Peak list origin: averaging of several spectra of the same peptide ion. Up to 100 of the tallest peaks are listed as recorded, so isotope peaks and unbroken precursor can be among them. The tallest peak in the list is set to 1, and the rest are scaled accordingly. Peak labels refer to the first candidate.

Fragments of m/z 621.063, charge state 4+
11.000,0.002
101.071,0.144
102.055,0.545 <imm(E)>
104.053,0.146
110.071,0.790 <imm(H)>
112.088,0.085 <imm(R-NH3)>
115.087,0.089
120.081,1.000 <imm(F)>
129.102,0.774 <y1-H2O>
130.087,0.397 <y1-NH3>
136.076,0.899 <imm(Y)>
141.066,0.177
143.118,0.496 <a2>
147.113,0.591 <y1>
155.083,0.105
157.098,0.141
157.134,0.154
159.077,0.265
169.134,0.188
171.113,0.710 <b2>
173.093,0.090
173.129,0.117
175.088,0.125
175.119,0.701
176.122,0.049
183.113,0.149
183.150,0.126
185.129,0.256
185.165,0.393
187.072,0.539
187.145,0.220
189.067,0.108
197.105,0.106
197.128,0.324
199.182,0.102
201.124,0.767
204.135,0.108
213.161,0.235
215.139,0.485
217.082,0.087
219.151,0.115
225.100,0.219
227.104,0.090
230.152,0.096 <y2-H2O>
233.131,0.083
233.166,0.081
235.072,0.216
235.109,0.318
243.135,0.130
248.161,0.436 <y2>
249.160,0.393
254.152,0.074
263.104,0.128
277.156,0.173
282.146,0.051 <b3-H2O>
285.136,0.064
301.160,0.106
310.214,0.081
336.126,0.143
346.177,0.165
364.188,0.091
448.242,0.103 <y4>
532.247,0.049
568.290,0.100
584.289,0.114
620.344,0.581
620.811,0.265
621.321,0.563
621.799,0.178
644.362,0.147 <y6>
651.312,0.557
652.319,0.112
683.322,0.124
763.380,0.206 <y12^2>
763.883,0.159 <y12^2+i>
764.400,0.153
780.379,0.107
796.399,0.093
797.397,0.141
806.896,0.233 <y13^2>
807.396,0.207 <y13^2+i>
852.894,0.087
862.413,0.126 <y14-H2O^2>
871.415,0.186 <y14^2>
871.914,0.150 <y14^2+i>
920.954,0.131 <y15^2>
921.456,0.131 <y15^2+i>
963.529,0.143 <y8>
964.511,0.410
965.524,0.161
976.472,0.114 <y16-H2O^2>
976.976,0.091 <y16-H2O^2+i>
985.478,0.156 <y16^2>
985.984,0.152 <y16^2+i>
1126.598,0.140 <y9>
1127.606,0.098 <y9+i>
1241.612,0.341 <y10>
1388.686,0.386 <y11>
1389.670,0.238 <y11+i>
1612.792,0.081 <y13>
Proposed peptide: LGEIVEVESHFDYYRPVAETK (0.99)
Mods: none
Molecular formula: C113H169N27O36
Bond coverage: 14 of 20
Taxon: Escherichia coli
Order taken from the database: L1-G2, E3-V5, Y14-R15, P16-V17, A18-E19

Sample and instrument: The origin of the sample is Escherichia coli. The fragments were produced by HCD.